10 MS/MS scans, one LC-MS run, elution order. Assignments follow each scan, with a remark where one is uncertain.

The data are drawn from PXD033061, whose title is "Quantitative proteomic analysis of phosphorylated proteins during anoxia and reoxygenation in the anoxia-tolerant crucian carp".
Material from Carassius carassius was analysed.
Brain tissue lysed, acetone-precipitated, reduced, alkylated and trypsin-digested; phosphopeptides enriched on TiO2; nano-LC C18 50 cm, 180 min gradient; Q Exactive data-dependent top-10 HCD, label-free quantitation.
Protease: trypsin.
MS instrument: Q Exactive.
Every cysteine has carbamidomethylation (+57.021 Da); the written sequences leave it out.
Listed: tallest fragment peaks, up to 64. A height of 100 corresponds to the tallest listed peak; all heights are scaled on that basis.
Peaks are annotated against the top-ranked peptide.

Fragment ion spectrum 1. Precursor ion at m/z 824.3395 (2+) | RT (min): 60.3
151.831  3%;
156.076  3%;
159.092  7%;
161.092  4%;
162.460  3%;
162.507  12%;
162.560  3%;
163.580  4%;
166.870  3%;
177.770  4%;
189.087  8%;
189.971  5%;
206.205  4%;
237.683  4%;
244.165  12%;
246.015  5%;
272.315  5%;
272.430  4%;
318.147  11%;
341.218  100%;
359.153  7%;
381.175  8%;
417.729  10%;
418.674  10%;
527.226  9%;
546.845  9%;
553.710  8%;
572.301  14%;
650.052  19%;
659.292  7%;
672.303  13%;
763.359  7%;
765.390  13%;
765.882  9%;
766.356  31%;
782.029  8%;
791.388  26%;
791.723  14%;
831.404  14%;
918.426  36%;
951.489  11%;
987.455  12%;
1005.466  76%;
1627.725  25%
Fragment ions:
- y2, 244.17
- y3, 341.22
- y6, 572.30
- y8, 831.40
- y9, 918.43
- y10, 1005.47
- b2, 189.09
- y10-H2O, 987.46
- b4-H3PO4, 359.15
- a2, 161.09
- imm(W), 159.09
First choice: TST[+79.9663]SWSSCVSGSPPK 0.50 or TSTS[+79.9663]WSSCVSGSPPK 0.45

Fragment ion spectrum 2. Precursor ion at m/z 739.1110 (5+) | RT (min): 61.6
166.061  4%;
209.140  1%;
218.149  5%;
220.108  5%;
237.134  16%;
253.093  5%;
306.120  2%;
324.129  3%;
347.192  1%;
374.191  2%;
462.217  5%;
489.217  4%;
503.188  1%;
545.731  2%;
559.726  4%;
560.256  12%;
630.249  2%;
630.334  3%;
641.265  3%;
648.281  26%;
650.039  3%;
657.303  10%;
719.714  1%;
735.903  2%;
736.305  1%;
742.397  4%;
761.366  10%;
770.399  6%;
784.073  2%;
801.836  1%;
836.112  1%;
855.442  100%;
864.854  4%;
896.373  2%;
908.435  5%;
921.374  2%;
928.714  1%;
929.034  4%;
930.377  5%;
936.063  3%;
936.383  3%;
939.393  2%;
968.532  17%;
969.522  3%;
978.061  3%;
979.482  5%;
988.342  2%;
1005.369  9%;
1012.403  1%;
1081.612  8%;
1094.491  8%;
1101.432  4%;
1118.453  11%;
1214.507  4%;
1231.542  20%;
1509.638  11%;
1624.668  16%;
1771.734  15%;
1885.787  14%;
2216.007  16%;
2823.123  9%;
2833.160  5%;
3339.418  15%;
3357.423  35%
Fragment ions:
- y2, 218.15
- y3, 347.19
- y4, 462.22
- y6, 648.28
- y7, 761.37
- y8, 908.44
- y9, 979.48
- y10, 1094.49
- y11, 1231.54
- y13, 1509.64
- y14, 1624.67
- y15, 1771.73
- y16, 1885.79
- y26+++, 1012.40
- b2, 237.13
- b3, 374.19
- b4, 489.22
- b5, 560.26
- b6, 657.30
- b7, 770.40
- b24+++, 928.71
- y30-H3PO4, 3357.42
- b25-H3PO4, 2833.16
- a2, 209.14
- a7, 742.40
- int(HD), 253.09
- int(HDA), 324.13
First choice: VHHDAPLS[+79.9663]SKEHDDGTNFDYDHDAFLGEDEAK 0.45 or VHHDAPLSS[+79.9663]KEHDDGTNFDYDHDAFLGEDEAK 0.35 or VHHDAPLSSKEHDDGT[+79.9663]NFDYDHDAFLGEDEAK 0.15
Source protein: Calumenin-A-like (LOC113060455, A0A6P6LKT7)

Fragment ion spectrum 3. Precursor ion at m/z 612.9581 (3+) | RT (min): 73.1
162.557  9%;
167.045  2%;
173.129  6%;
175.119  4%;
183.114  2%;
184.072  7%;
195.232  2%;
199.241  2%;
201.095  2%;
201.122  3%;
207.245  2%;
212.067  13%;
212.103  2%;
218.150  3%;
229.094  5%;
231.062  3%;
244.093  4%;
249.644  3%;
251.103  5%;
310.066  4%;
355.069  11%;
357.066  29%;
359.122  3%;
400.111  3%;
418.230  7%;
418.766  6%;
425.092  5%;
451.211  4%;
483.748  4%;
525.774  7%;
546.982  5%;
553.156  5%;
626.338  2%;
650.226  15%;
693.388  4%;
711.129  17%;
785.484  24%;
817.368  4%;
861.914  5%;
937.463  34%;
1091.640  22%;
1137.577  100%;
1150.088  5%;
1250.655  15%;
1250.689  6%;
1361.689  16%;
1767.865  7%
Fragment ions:
- y2, 218.15
- y4, 418.23
- y6, 693.39
- y8, 937.46
- y9++, 525.77
- y10, 1137.58
- y11, 1250.66
- y15++, 861.91
- b2, 229.09
- y2-NH3, 201.12
- y12-NH3, 1361.69
- b2-NH3, 212.07
- a2, 201.10
- int(DD), 231.06
- int(DQ), 244.09
- int(DDQ), 359.12
First choice: NNDDQISLDEFKEAAK 0.99
Modifications: none
Calculated monoisotopic mass: 1835.8537 Da
Source protein: Visinin-like protein 1 (LOC113117716, A0A6P6R9G7)

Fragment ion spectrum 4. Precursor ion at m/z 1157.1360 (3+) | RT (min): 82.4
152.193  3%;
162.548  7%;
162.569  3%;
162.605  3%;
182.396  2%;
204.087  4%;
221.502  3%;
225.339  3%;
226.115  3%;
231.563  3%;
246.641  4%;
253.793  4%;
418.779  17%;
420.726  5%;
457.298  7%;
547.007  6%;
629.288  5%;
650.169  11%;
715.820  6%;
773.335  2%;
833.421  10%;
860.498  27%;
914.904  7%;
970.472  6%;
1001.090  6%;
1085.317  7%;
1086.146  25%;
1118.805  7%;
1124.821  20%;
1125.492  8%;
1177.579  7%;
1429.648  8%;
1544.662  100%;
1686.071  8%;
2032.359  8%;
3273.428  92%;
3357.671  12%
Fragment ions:
- y7, 860.50
- b7, 833.42
- b8, 970.47
- b12, 1429.65
- b13, 1544.66
First choice: SVRDEVFHTDQDDPSS[+79.9663]S[+79.9663]DDEGMPYTRPVK 0.20 or SVRDEVFHTDQDDPS[+79.9663]SS[+79.9663]DDEGMPYTRPVK 0.15 or SVRDEVFHTDQDDPS[+79.9663]S[+79.9663]SDDEGMPYTRPVK 0.15

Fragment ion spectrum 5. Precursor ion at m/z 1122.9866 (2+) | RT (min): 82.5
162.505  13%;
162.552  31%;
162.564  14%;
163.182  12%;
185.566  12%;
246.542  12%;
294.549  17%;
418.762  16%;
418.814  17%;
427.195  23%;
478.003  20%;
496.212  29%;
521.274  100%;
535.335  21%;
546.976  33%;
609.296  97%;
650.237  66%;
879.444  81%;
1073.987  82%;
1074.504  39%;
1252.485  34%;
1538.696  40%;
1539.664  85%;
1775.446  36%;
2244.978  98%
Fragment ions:
- y4, 521.27
- y7, 879.44
- y13, 1538.70
- b4, 427.20
- b5-H3PO4, 496.21
- b6-H3PO4, 609.30
- parent-H3PO4++, 1073.99
First choice: TSTHS[+79.9663]LPTDMSQPNFPYNK 0.85
Modifications: phosphorylation on S5
Calculated monoisotopic mass: 2243.9558 Da
Source protein: Actin-binding LIM protein 2 (LOC113111849, A0A6P6QGS8)

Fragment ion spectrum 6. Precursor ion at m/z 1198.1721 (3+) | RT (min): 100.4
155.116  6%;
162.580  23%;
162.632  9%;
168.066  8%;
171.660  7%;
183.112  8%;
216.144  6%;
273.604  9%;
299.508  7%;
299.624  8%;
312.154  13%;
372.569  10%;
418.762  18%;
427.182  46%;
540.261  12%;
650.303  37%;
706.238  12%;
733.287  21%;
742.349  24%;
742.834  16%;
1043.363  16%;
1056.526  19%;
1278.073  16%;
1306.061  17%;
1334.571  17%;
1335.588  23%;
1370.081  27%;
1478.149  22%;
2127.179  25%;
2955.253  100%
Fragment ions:
- y6, 733.29
- y9, 1056.53
- y13++, 742.35
- y24++, 1306.06
- y25++, 1334.57
- y26++, 1370.08
- y28, 2955.25
- y28++, 1478.15
- b2-H3PO4, 183.11
- b3-H3PO4, 312.15
- b4-H3PO4, 427.18
- b5-H3PO4, 540.26
First choice: S[+79.9663]IEDLSEAGGGEDDANNLQNPESNPIIHCSSDK 0.90
Modifications: phosphorylation on S1
Calculated monoisotopic mass: 3591.4945 Da
Source protein: Uncharacterized protein LOC113116159 isoform X1 (LOC113116159, A0A6P6R2S3)

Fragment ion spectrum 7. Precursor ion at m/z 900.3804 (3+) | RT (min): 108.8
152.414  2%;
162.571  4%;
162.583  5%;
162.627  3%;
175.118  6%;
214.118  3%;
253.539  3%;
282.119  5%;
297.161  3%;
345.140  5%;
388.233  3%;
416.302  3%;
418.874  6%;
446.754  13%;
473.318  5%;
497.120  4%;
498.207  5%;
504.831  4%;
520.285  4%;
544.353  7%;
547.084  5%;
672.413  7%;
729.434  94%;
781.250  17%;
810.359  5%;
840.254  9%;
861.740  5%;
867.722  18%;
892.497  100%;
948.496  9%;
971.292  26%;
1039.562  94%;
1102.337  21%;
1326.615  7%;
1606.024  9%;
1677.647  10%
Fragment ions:
- y1, 175.12
- y4, 473.32
- y5, 544.35
- y7, 672.41
- y8, 729.43
- y9, 892.50
- y9++, 446.75
- y10, 1039.56
- y10++, 520.29
- b3, 282.12
- b7, 840.25
- b8, 971.29
- b9, 1102.34
- b13++, 781.25
- b5-H3PO4, 498.21
- parent-H3PO4+++, 867.72
- int(TQD), 345.14
First choice: GSHS[+79.9663]FDEMMTQDDVFYGGAAGLKR 0.90 or GS[+79.9663]HSFDEMMTQDDVFYGGAAGLKR 0.05
Modifications: phosphorylation on S4
Calculated monoisotopic mass: 2698.1193 Da
Source protein: Transcription factor HIVEP2-like (LOC113120729, A0A6P6RN56)

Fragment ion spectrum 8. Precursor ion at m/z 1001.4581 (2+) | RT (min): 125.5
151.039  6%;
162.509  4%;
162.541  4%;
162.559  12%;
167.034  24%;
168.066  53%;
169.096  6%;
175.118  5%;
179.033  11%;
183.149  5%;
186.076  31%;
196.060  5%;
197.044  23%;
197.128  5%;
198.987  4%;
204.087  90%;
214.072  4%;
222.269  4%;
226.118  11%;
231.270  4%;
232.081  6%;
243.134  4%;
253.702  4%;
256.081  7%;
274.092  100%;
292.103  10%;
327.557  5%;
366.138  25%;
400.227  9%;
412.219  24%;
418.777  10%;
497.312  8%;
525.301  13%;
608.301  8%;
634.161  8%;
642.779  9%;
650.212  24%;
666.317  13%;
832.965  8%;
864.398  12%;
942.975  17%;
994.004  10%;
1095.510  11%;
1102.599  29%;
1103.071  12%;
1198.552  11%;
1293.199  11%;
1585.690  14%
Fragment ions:
- y1, 175.12
- y3, 400.23
- y7, 864.40
- b4, 412.22
- b5, 525.30
First choice: SPQVLYS[+79.9663]PVSPLSS[+79.9663]PQR 0.40 or SPQVLYSPVS[+79.9663]PLSS[+79.9663]PQR 0.25 or SPQVLYS[+79.9663]PVSPLS[+79.9663]SPQR 0.10 or SPQVLYSPVS[+79.9663]PLS[+79.9663]SPQR 0.05

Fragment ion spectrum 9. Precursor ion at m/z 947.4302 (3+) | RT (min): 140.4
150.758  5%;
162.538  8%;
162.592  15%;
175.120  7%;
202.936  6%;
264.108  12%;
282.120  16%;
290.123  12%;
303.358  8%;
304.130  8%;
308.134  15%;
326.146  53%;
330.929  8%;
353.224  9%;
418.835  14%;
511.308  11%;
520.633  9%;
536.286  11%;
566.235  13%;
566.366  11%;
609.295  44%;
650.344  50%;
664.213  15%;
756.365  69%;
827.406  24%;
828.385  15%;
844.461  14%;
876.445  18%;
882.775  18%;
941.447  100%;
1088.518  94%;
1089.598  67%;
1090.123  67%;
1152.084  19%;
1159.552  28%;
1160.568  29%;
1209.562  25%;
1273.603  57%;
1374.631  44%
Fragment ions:
- y1, 175.12
- y5, 609.30
- y6, 756.37
- y7, 827.41
- y8, 941.45
- y9, 1088.52
- y10, 1159.55
- y11, 1273.60
- y12, 1374.63
- y20++, 1209.56
- b3, 326.15
- b5, 536.29
- y20-H3PO4++, 1160.57
- b3-H2O, 308.13
- int(PLLNK), 566.37
First choice: STHPLLNKS[+79.9663]QS[+79.9663]LTNAFNAFGETFR 0.85 or STHPLLNKSQS[+79.9663]LT[+79.9663]NAFNAFGETFR 0.10 or STHPLLNKS[+79.9663]QSLT[+79.9663]NAFNAFGETFR 0.05
Modifications: phosphorylation on S9 and phosphorylation on S11
Calculated monoisotopic mass: 2839.2732 Da
Source protein: Synapsin-1 (LOC113068125, A0A6P6MJE6)

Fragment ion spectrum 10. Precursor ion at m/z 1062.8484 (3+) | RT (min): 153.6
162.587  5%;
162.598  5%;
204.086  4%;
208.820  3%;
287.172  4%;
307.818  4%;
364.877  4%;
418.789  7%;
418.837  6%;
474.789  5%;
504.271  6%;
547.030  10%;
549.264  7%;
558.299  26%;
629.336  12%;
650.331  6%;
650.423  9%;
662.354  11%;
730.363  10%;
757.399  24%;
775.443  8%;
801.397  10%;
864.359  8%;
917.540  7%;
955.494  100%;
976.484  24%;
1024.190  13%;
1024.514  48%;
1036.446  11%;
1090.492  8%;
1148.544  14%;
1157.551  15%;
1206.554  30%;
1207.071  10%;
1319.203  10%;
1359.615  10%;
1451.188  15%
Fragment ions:
- y6, 558.30
- y7, 629.34
- y9, 757.40
- y11, 955.49
- y23++, 1206.55
- b3, 287.17
- b5, 549.26
- b6, 662.35
- b7, 775.44
- y12-H3PO4, 1024.51
- y23-H3PO4++, 1157.55
- b21-NH3++, 1207.07
First choice: ASKFDLLVELFQDEEKATS[+79.9663]PTGAAPATGGR 0.85
Modifications: phosphorylation on S19
Calculated monoisotopic mass: 3185.5282 Da
Source protein: Unconventional myosin-Va (LOC113061820, A0A6P6LTF3)